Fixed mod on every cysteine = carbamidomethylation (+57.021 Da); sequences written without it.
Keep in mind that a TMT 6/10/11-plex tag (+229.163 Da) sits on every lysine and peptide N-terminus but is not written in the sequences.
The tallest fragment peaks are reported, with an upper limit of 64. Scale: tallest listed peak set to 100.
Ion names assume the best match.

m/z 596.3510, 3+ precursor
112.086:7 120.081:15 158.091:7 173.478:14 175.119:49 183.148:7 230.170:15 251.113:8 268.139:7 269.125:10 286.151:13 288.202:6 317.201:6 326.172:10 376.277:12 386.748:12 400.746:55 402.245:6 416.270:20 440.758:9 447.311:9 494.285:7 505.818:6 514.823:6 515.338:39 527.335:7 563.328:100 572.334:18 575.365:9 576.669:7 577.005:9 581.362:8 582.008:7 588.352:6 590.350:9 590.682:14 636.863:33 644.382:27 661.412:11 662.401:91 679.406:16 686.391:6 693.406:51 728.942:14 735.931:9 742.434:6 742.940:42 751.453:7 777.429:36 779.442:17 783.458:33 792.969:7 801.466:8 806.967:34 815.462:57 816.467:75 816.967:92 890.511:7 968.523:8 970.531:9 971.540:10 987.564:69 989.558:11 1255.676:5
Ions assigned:
563.328 b(8)++
662.401 y(5)
987.564 y(8)
400.746 b(5)++
693.406 b(10)++
175.119 y(1)
742.940 b(11)++
515.338 b(3)
777.429 y(6)
806.967 b(12)++
636.863 b(9)++
783.458 b(5)-NH3
644.382 b(4)
416.270 b(2)
572.334 y(9)++
230.170 cleaved tag
120.081 imm F
590.682 p-NH3+++
286.151 y(2)-NH3
971.540 y(8)-NH3 13C
326.172 internal PLD
735.931 y(12)++
440.758 b(6)-NH3++
970.531 y(8)-NH3
590.350 p-H2O+++
890.511 y(7)
112.086 imm R-NH3
494.285 y(8)++
158.091 y(1)-NH3
686.391 y(11)++
317.201 b(1)
505.818 b(7)++
402.245 y(3)
Rank 1: SVVERPLDFLVQR (99%)
Molecular formula: C78[13C]4H136N21[15N]O22
Mass error: +0.4 ppm
Cleavages seen: 12 of 12
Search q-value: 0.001
Protein match: Uncharacterized protein (CHLRE_07g319300v5, A0A2K3DIY0)
Position in protein: 437-449
Observed mass: 1786.031 Da
Order taken from the database: none

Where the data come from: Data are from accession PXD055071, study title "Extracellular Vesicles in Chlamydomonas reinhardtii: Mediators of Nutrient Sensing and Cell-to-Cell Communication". The sample is from Chlamydomonas reinhardtii. The study examines extracellular vesicles released by the green microalga Chlamydomonas reinhardtii at different growth stages and under nitrogen depletion. EV proteomes were compared across logarithmic growth, nitrogen depletion and plateau (stationary) stage cultures, each in triplicate. Experimental condition: material: extracellular vesicles from culture medium. Enzymatic digestion was performed using trypsin. Recorded with HCD fragmentation (instrument: Orbitrap Fusion).